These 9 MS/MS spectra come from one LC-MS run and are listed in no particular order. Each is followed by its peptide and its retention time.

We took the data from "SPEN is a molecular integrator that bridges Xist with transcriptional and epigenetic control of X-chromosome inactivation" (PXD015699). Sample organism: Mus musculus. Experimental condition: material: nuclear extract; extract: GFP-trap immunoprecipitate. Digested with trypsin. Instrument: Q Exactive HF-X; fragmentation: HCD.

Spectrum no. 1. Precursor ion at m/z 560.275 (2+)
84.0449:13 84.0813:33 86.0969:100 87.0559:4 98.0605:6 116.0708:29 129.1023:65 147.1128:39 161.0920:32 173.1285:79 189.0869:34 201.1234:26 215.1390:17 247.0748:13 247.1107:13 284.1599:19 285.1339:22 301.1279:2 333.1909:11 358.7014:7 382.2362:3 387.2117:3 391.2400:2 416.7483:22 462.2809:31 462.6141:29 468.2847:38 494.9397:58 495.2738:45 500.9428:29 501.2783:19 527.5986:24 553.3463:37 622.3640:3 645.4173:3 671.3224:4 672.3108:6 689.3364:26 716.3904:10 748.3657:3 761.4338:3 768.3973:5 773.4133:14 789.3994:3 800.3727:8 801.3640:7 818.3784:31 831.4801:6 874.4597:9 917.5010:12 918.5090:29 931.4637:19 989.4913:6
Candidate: STLENQNWK 99%
Assigned peaks:
| m/z | ion |
|---|---|
| 86.0969 | imm(L/I) |
| 129.1023 | y1-H2O |
| 147.1128 | y1 |
| 189.0869 | b2 |
| 84.0813 | imm(K-NH3) |
| 161.0920 | a2 |
| 818.3784 | y6 |
| 689.3364 | y5 |
| 931.4637 | y7 |
| 284.1599 | b3-H2O |
| 84.0449 | imm(E-H2O) |
| 333.1909 | y2 |
| 800.3727 | y6-H2O |
| 672.3108 | y5-NH3 |
| 87.0559 | imm(N) |
Likely also present: MDTGPQSLSGK/2 at m/z 560.77, with b2 247.0748, y7 716.3904, y8 773.4133, y9 874.4597, y10 989.4913
tR = 30.4 min

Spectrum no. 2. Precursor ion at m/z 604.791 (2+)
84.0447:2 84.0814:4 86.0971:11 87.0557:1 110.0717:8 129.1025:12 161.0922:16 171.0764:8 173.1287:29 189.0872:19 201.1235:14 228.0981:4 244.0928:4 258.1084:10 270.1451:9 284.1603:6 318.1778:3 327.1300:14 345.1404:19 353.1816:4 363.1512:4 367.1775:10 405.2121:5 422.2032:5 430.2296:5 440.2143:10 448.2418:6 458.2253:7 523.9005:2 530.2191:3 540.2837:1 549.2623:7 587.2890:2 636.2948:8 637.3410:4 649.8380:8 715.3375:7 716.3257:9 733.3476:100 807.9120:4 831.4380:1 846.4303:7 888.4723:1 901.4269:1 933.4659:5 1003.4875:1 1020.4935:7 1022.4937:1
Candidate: TSSSLPSGSSNGK 99%
Assigned peaks:
| m/z | ion |
|---|---|
| 733.3476 | y8 |
| 173.1287 | internal SL-CO |
| 189.0872 | b2 |
| 345.1404 | b4-H2O |
| 161.0922 | a2 |
| 201.1235 | internal SL |
| 129.1025 | y1-H2O |
| 86.0971 | imm(L/I) |
| 367.1775 | y8++ |
| 258.1084 | b3-H2O |
| 716.3257 | y8-NH3 |
| 636.2948 | y7 |
| 171.0764 | b2-H2O |
| 1020.4935 | y11 |
| 715.3375 | y8-H2O |
| 458.2253 | b5-H2O |
| 846.4303 | y9 |
| 549.2623 | y6 |
| 933.4659 | y10 |
| 405.2121 | y4 |
| 363.1512 | b4 |
| 84.0814 | imm(K-NH3) |
| 318.1778 | y3 |
| 530.2191 | internal PSGSSN |
| 87.0557 | imm(N) |
tR = 20.4 min

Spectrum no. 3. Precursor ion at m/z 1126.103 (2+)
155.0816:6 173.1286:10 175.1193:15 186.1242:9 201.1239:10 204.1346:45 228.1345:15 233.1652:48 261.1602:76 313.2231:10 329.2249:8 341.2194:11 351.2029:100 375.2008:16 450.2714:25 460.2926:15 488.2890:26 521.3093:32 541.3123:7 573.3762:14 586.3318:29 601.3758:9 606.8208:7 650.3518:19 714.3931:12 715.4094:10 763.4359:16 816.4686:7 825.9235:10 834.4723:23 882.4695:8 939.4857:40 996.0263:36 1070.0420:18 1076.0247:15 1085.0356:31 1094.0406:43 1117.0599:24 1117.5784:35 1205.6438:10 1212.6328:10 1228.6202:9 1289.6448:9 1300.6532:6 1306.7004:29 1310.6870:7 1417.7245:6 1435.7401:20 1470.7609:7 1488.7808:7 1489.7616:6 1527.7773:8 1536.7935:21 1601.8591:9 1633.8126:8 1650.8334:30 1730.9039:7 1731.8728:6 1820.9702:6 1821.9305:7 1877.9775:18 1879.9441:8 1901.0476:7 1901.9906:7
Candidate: LFIGGLNTETNEKALEAVFGK 99%
Assigned peaks:
| m/z | ion |
|---|---|
| 351.2029 | y3 |
| 261.1602 | b2 |
| 233.1652 | a2 |
| 204.1346 | y2 |
| 939.4857 | y18++ |
| 996.0263 | y19++ |
| 1117.5784 | prec-NH3++ |
| 521.3093 | y5 |
| 1650.8334 | y15 |
| 1306.7004 | y12 |
| 488.2890 | b5 |
| 450.2714 | y4 |
| 834.4723 | y8 |
| 1536.7935 | y14 |
| 1435.7401 | y13 |
| 650.3518 | y6 |
| 1877.9775 | y18 |
| 375.2008 | internal FIGG |
| 763.4359 | y7 |
| 228.1345 | internal LN |
| 460.2926 | a5 |
| 573.3762 | a6 |
| 341.2194 | internal IGGL |
| 825.9235 | y15++ |
| 1205.6438 | y11 |
| 313.2231 | internal KAL |
| 715.4094 | b7 |
| 601.3758 | b6 |
| 1601.8591 | b15 |
| 1289.6448 | b12 |
| 186.1242 | y2-H2O |
| 1633.8126 | y15-NH3 |
| 882.4695 | y16++ |
| 1488.7808 | b14 |
| 816.4686 | b8 |
| 1730.9039 | b16 |
| 1470.7609 | b14-H2O |
| 1417.7245 | b13 |
tR = 82.7 min

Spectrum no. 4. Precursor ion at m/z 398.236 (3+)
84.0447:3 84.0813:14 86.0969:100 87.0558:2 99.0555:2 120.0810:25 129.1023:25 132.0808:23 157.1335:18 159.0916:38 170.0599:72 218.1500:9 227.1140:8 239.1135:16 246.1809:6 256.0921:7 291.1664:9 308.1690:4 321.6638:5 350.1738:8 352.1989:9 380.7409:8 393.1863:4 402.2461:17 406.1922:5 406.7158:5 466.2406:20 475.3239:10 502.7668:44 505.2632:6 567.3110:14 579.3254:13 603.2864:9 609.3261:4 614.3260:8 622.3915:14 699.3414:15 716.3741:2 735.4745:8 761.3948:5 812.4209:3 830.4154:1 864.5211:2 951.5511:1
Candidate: LAGSELFTKVK 99%
Assigned peaks:
| m/z | ion |
|---|---|
| 86.0969 | imm(L/I) |
| 120.0810 | imm(F) |
| 129.1023 | y1-H2O |
| 157.1335 | a2 |
| 84.0813 | imm(K-NH3) |
| 622.3915 | y5 |
| 475.3239 | y4 |
| 735.4745 | y6 |
| 246.1809 | y2 |
| 84.0447 | imm(E-H2O) |
| 864.5211 | y7 |
| 951.5511 | y8 |
tR = 42.2 min

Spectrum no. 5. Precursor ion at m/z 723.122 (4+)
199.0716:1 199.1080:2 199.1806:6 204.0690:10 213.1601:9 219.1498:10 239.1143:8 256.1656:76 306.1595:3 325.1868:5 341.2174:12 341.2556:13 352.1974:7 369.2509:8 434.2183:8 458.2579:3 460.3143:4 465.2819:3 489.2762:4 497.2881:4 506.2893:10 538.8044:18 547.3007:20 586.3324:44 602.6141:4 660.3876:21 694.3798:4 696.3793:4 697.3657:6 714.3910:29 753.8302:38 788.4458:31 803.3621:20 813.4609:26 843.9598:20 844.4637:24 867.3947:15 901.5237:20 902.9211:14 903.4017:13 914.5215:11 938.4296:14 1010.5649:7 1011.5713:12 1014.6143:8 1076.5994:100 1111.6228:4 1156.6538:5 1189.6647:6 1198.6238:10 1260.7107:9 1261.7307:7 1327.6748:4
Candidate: THLLSAAQGHMDEDVQAALLQIIQMR 99%
Assigned peaks:
| m/z | ion |
|---|---|
| 256.1656 | internal AAL |
| 753.8302 | b14++ |
| 788.4458 | y6 |
| 660.3876 | y5 |
| 803.3621 | b15++ |
| 901.5237 | y7 |
| 547.3007 | y4 |
| 867.3947 | b16++ |
| 938.4296 | b18++ |
| 902.9211 | b17++ |
| 434.2183 | y3 |
| 1014.6143 | y8 |
| 239.1143 | b2 |
| 369.2509 | internal AALL |
| 352.1974 | b3 |
| 694.3798 | b7 |
| 306.1595 | y2 |
| 465.2819 | b4 |
tR = 90.1 min

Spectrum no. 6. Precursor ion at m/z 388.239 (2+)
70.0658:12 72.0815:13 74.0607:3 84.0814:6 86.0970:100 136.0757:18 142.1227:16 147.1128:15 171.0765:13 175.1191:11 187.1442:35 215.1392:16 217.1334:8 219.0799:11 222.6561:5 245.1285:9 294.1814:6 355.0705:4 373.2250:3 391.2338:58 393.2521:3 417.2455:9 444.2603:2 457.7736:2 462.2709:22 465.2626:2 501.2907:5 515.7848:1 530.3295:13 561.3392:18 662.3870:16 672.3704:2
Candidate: LTVAPFK 99%
Assigned peaks:
| m/z | ion |
|---|---|
| 86.0970 | imm(L/I) |
| 391.2338 | y3 |
| 187.1442 | a2 |
| 462.2709 | y4 |
| 561.3392 | y5 |
| 215.1392 | b2 |
| 662.3870 | y6 |
| 147.1128 | y1 |
| 72.0815 | imm(V) |
| 70.0658 | imm(P) |
| 245.1285 | internal PF |
| 217.1334 | internal PF-CO |
| 294.1814 | y2 |
| 84.0814 | imm(K-NH3) |
| 373.2250 | y3-H2O |
| 74.0607 | imm(T) |
| 444.2603 | y4-H2O |
tR = 43.2 min

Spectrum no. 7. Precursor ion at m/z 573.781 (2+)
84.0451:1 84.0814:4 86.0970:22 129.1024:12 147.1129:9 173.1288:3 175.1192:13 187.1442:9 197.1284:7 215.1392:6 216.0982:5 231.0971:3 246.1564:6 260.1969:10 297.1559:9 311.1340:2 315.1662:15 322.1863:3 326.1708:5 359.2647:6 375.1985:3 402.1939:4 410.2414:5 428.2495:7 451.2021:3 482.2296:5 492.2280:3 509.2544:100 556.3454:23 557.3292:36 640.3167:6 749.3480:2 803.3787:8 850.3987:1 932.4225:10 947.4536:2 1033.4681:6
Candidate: ITEYQHEAR 99%
Assigned peaks:
| m/z | ion |
|---|---|
| 86.0970 | imm(L/I) |
| 175.1192 | y1 |
| 932.4225 | y7 |
| 187.1442 | a2 |
| 803.3787 | y6 |
| 197.1284 | b2-H2O |
| 640.3167 | y5 |
| 215.1392 | b2 |
| 246.1564 | y2 |
| 1033.4681 | y8 |
| 326.1708 | b3-H2O |
| 402.1939 | y6++ |
| 451.2021 | b7++ |
| 375.1985 | y3 |
| 84.0451 | imm(E-H2O) |
tR = 19.5 min

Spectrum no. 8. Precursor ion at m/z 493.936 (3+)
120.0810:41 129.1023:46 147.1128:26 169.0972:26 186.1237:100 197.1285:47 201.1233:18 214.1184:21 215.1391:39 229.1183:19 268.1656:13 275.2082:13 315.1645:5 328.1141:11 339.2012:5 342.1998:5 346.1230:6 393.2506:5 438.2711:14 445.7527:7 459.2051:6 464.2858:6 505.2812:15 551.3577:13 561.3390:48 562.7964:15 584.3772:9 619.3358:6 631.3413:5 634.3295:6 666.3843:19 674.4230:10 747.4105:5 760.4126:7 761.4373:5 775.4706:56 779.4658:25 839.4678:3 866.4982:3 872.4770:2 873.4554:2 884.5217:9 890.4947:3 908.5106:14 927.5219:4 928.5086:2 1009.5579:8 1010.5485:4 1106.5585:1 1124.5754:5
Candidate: ELLDTELDLYKK 99%
Assigned peaks:
| m/z | ion |
|---|---|
| 129.1023 | y1-H2O |
| 215.1391 | a2 |
| 147.1128 | y1 |
| 779.4658 | y6 |
| 666.3843 | y5 |
| 562.7964 | y9++ |
| 505.2812 | y8++ |
| 908.5106 | y7 |
| 438.2711 | y3 |
| 551.3577 | y4 |
| 275.2082 | y2 |
| 328.1141 | internal DTE-H2O |
| 1009.5579 | y8 |
| 445.7527 | y7-H2O++ |
| 619.3358 | y10++ |
| 346.1230 | internal DTE |
| 1124.5754 | y9 |
| 342.1998 | internal LLD |
| 890.4947 | y7-H2O |
Likely also present: NVTLPAVFK/2 at m/z 494.79, with b2 214.1184, b3 315.1645, y3 393.2506, y4 464.2858, y5 561.3390, y6 674.4230, y7 775.4706
tR = 60.4 min

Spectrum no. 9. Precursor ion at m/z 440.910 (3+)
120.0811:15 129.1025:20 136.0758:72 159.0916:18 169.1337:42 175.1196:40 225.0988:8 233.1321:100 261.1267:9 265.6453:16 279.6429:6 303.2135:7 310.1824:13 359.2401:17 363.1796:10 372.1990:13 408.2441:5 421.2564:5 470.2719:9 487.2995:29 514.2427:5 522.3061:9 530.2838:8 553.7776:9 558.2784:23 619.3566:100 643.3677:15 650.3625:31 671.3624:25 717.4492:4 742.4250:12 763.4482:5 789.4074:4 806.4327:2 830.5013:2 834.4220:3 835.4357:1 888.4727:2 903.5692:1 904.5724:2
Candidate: RNTWLYQALR 99%
Assigned peaks:
| m/z | ion |
|---|---|
| 136.0758 | imm(Y) |
| 175.1196 | y1 |
| 650.3625 | y5 |
| 487.2995 | y4 |
| 671.3624 | b5 |
| 558.2784 | b4 |
| 159.0916 | imm(W) |
| 359.2401 | y3 |
| 643.3677 | a5 |
| 372.1990 | b3 |
| 470.2719 | y4-NH3 |
| 530.2838 | a4 |
| 279.6429 | b4++ |
| 763.4482 | y6 |
| 834.4220 | b6 |
| 806.4327 | a6 |
tR = 46.7 min